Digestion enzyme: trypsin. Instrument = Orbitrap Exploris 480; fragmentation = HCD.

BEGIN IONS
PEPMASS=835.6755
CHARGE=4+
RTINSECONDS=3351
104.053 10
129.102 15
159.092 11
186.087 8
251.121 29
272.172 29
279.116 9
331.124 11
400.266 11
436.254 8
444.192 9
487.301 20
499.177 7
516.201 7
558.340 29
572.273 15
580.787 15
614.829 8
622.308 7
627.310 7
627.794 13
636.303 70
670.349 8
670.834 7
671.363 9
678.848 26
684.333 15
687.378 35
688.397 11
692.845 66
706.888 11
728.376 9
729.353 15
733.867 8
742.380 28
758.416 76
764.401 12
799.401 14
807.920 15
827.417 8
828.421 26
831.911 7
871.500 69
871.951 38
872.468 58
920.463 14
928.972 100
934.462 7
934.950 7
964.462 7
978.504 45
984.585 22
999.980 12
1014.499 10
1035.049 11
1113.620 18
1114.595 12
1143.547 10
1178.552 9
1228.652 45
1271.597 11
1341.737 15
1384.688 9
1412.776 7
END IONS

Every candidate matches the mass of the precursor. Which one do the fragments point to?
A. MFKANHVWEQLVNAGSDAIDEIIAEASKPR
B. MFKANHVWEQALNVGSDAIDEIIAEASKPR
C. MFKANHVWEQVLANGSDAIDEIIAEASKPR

Candidate A: MFKANHVWEQLVNAGSDAIDEIIAEASKPR. Tally of matched b and y ions: 36 for A, 32 for B and 33 for C.

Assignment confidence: firm
Assignments: y2 (272.172) | y3 (400.266) | y4 (487.301) | y5 (558.340) | y6 (687.378) | y7 (758.416) | y8 (871.500) | y8^2 (436.254) | y9 (984.585) | y10 (1113.620) | y11 (1228.652) | y11^2 (614.829) | y12 (1341.737) | y13 (1412.776) | y13^2 (706.888) | y14^2 (764.401) | y15^2 (807.920) | y17^2 (871.951) | y18^2 (928.972) | y19^2 (978.504) | y20^2 (1035.049) | b2 (279.116) | b6 (729.353) | b7 (828.421) | b8 (1014.499) | b9 (1143.547) | b9^2 (572.273) | b10 (1271.597) | b10^2 (636.303) | b11 (1384.688) | b11^2 (692.845) | b12^2 (742.380) | b13^2 (799.401) | b17^2 (964.462) | b18^2 (999.980) | b21^2 (1178.552) | y6-NH3 (670.349) | y18-NH3^2 (920.463) | b10-NH3^2 (627.794) | b11-NH3^2 (684.333) | b12-NH3^2 (733.867) | a2 (251.121) | int. AN (186.087) | int. AGSD (331.124) | imm. M (104.053) | imm. W (159.092)